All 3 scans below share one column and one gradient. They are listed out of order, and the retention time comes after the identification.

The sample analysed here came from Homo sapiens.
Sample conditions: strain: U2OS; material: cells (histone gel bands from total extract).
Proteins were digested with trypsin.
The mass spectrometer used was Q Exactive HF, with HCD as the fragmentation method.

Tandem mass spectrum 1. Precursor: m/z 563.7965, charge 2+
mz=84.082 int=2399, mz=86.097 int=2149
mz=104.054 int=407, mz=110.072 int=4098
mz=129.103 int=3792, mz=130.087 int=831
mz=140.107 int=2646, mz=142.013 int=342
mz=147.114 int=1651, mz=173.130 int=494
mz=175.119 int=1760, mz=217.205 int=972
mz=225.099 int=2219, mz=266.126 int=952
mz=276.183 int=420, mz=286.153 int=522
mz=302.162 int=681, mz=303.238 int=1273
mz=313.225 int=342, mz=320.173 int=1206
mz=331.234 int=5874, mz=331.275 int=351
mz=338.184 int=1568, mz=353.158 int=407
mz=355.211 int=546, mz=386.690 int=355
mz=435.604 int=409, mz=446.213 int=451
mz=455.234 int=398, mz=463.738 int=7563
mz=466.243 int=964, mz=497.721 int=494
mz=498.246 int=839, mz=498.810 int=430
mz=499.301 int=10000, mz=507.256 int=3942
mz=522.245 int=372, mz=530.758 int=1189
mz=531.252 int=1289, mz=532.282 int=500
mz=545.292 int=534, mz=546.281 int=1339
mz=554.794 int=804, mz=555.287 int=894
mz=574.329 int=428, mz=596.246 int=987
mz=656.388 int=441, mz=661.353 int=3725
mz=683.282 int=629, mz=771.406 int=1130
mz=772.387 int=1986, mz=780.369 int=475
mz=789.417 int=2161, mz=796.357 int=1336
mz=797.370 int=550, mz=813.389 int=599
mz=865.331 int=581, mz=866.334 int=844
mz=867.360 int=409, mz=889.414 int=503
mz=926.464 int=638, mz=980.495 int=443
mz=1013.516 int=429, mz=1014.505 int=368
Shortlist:
  ISHQSQDK(prop)K: probable, 90%
Explained peaks:
mz=84.082 int=2399 = imm(K-NH3), mz=86.097 int=2149 = imm(L/I)
mz=104.054 int=407 = unknown, mz=110.072 int=4098 = imm(H)
mz=129.103 int=3792 = y1-H2O, mz=130.087 int=831 = y1-NH3
mz=140.107 int=2646 = unknown, mz=142.013 int=342 = unknown
mz=147.114 int=1651 = y1, mz=173.130 int=494 = a2
mz=175.119 int=1760 = unknown, mz=217.205 int=972 = unknown
mz=225.099 int=2219 = SH internal, mz=266.126 int=952 = HQ internal
mz=276.183 int=420 = unknown, mz=286.153 int=522 = unknown
mz=302.162 int=681 = unknown, mz=303.238 int=1273 = unknown
mz=313.225 int=342 = y2-H2O, mz=320.173 int=1206 = b3-H2O
mz=331.234 int=5874 = y2, mz=331.275 int=351 = unknown
mz=338.184 int=1568 = b3, mz=353.158 int=407 = SHQ internal
mz=355.211 int=546 = unknown, mz=386.690 int=355 = y6-NH3 2+
mz=435.604 int=409 = unknown, mz=446.213 int=451 = unknown
mz=455.234 int=398 = y7-NH3 2+, mz=463.738 int=7563 = y7 2+
mz=466.243 int=964 = b4, mz=497.721 int=494 = unknown
mz=498.246 int=839 = y8-H2O 2+, mz=498.810 int=430 = unknown
mz=499.301 int=10000 = unknown, mz=507.256 int=3942 = y8 2+
mz=522.245 int=372 = unknown, mz=530.758 int=1189 = unknown
mz=531.252 int=1289 = unknown, mz=532.282 int=500 = unknown
mz=545.292 int=534 = unknown, mz=546.281 int=1339 = unknown
mz=554.794 int=804 = prec-H2O 2+, mz=555.287 int=894 = prec-NH3 2+
mz=574.329 int=428 = y4, mz=596.246 int=987 = unknown
mz=656.388 int=441 = unknown, mz=661.353 int=3725 = y5
mz=683.282 int=629 = unknown, mz=771.406 int=1130 = y6-H2O
mz=772.387 int=1986 = y6-NH3, mz=780.369 int=475 = unknown
mz=789.417 int=2161 = y6, mz=796.357 int=1336 = b7
mz=797.370 int=550 = unknown, mz=813.389 int=599 = unknown
mz=865.331 int=581 = unknown, mz=866.334 int=844 = unknown
mz=867.360 int=409 = unknown, mz=889.414 int=503 = unknown
mz=926.464 int=638 = y7, mz=980.495 int=443 = b8
mz=1013.516 int=429 = y8, mz=1014.505 int=368 = unknown
RT (min): 24.4

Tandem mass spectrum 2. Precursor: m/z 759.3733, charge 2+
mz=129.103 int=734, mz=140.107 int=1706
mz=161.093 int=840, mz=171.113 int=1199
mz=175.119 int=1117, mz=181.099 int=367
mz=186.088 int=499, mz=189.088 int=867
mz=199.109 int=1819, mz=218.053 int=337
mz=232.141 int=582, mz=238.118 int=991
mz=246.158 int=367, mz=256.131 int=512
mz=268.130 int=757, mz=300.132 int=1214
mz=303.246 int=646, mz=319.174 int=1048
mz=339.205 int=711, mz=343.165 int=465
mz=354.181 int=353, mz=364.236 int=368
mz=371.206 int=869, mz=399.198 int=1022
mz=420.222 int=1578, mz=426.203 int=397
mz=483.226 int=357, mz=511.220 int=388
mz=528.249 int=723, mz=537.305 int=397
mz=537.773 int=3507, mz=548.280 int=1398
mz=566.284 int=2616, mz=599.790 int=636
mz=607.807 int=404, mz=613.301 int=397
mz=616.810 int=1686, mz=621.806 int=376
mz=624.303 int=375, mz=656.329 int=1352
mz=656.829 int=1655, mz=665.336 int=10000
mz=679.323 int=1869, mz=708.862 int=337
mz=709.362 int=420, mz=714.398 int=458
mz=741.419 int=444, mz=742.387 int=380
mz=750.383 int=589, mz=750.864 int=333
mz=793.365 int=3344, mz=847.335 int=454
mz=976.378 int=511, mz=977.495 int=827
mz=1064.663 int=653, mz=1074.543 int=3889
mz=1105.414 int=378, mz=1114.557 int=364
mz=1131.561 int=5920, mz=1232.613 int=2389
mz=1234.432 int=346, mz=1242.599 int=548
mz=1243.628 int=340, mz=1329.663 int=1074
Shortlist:
  TSPTGPK(prop)NMQTSGR: probable, 90%
Explained peaks:
mz=129.103 int=734 = unknown, mz=140.107 int=1706 = unknown
mz=161.093 int=840 = a2, mz=171.113 int=1199 = PT-CO internal
mz=175.119 int=1117 = y1, mz=181.099 int=367 = PT-H2O internal
mz=186.088 int=499 = unknown, mz=189.088 int=867 = b2
mz=199.109 int=1819 = PT internal, mz=218.053 int=337 = unknown
mz=232.141 int=582 = y2, mz=238.118 int=991 = PTG-H2O internal
mz=246.158 int=367 = unknown, mz=256.131 int=512 = PTG internal
mz=268.130 int=757 = b3-H2O, mz=300.132 int=1214 = unknown
mz=303.246 int=646 = unknown, mz=319.174 int=1048 = y3
mz=339.205 int=711 = GPK(prop) internal, mz=343.165 int=465 = SPTG internal
mz=354.181 int=353 = unknown, mz=364.236 int=368 = unknown
mz=371.206 int=869 = unknown, mz=399.198 int=1022 = unknown
mz=420.222 int=1578 = y4, mz=426.203 int=397 = b5-H2O
mz=483.226 int=357 = unknown, mz=511.220 int=388 = unknown
mz=528.249 int=723 = unknown, mz=537.305 int=397 = PTGPK(prop) internal
mz=537.773 int=3507 = y9 2+, mz=548.280 int=1398 = y5
mz=566.284 int=2616 = y10 2+, mz=599.790 int=636 = unknown
mz=607.807 int=404 = y11-H2O 2+, mz=613.301 int=397 = unknown
mz=616.810 int=1686 = y11 2+, mz=621.806 int=376 = unknown
mz=624.303 int=375 = unknown, mz=656.329 int=1352 = y12-H2O 2+
mz=656.829 int=1655 = y12-NH3 2+, mz=665.336 int=10000 = y12 2+
mz=679.323 int=1869 = y6, mz=708.862 int=337 = unknown
mz=709.362 int=420 = unknown, mz=714.398 int=458 = unknown
mz=741.419 int=444 = unknown, mz=742.387 int=380 = unknown
mz=750.383 int=589 = unknown, mz=750.864 int=333 = prec-NH3 2+
mz=793.365 int=3344 = y7, mz=847.335 int=454 = unknown
mz=976.378 int=511 = unknown, mz=977.495 int=827 = y8
mz=1064.663 int=653 = unknown, mz=1074.543 int=3889 = y9
mz=1105.414 int=378 = unknown, mz=1114.557 int=364 = unknown
mz=1131.561 int=5920 = y10, mz=1232.613 int=2389 = y11
mz=1234.432 int=346 = unknown, mz=1242.599 int=548 = unknown
mz=1243.628 int=340 = unknown, mz=1329.663 int=1074 = y12
RT (min): 35.3

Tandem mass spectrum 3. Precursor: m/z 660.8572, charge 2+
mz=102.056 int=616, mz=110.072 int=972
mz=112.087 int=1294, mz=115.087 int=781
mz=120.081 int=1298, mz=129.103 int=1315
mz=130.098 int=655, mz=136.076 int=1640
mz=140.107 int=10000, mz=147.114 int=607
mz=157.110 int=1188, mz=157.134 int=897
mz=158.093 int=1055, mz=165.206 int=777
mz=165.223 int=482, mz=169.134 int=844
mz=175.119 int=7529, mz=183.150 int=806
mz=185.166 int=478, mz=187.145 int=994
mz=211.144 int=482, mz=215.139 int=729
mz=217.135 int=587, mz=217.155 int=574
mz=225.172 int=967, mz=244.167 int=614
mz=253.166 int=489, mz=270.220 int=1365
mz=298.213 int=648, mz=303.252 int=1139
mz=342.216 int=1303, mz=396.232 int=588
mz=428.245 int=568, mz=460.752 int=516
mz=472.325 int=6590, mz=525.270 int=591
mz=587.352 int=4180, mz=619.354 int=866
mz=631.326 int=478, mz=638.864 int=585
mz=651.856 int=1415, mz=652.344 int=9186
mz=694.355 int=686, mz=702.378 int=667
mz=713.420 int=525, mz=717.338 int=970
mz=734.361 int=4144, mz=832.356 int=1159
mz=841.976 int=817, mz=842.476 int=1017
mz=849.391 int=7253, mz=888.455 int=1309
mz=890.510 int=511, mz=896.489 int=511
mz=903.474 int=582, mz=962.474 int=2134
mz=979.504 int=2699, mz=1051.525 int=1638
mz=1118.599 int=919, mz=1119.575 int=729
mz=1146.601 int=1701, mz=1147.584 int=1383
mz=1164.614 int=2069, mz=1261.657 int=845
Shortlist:
  RLYWDDLK(prop)R: probable, 90%
Explained peaks:
mz=102.056 int=616 = unknown, mz=110.072 int=972 = unknown
mz=112.087 int=1294 = imm(R-NH3), mz=115.087 int=781 = unknown
mz=120.081 int=1298 = unknown, mz=129.103 int=1315 = unknown
mz=130.098 int=655 = unknown, mz=136.076 int=1640 = imm(Y)
mz=140.107 int=10000 = unknown, mz=147.114 int=607 = unknown
mz=157.110 int=1188 = y1-H2O, mz=157.134 int=897 = unknown
mz=158.093 int=1055 = y1-NH3, mz=165.206 int=777 = unknown
mz=165.223 int=482 = unknown, mz=169.134 int=844 = unknown
mz=175.119 int=7529 = y1, mz=183.150 int=806 = unknown
mz=185.166 int=478 = unknown, mz=187.145 int=994 = unknown
mz=211.144 int=482 = unknown, mz=215.139 int=729 = unknown
mz=217.135 int=587 = unknown, mz=217.155 int=574 = unknown
mz=225.172 int=967 = unknown, mz=244.167 int=614 = unknown
mz=253.166 int=489 = b2-NH3, mz=270.220 int=1365 = LK(prop)-CO internal
mz=298.213 int=648 = LK(prop) internal, mz=303.252 int=1139 = unknown
mz=342.216 int=1303 = y2-NH3, mz=396.232 int=588 = unknown
mz=428.245 int=568 = unknown, mz=460.752 int=516 = unknown
mz=472.325 int=6590 = y3, mz=525.270 int=591 = unknown
mz=587.352 int=4180 = y4, mz=619.354 int=866 = unknown
mz=631.326 int=478 = unknown, mz=638.864 int=585 = unknown
mz=651.856 int=1415 = prec-H2O 2+, mz=652.344 int=9186 = prec-NH3 2+
mz=694.355 int=686 = unknown, mz=702.378 int=667 = y5
mz=713.420 int=525 = unknown, mz=717.338 int=970 = b5-NH3
mz=734.361 int=4144 = b5, mz=832.356 int=1159 = b6-NH3
mz=841.976 int=817 = unknown, mz=842.476 int=1017 = unknown
mz=849.391 int=7253 = b6, mz=888.455 int=1309 = y6
mz=890.510 int=511 = unknown, mz=896.489 int=511 = unknown
mz=903.474 int=582 = unknown, mz=962.474 int=2134 = b7
mz=979.504 int=2699 = unknown, mz=1051.525 int=1638 = y7
mz=1118.599 int=919 = a8, mz=1119.575 int=729 = unknown
mz=1146.601 int=1701 = b8, mz=1147.584 int=1383 = y8-NH3
mz=1164.614 int=2069 = y8, mz=1261.657 int=845 = unknown
RT (min): 53.5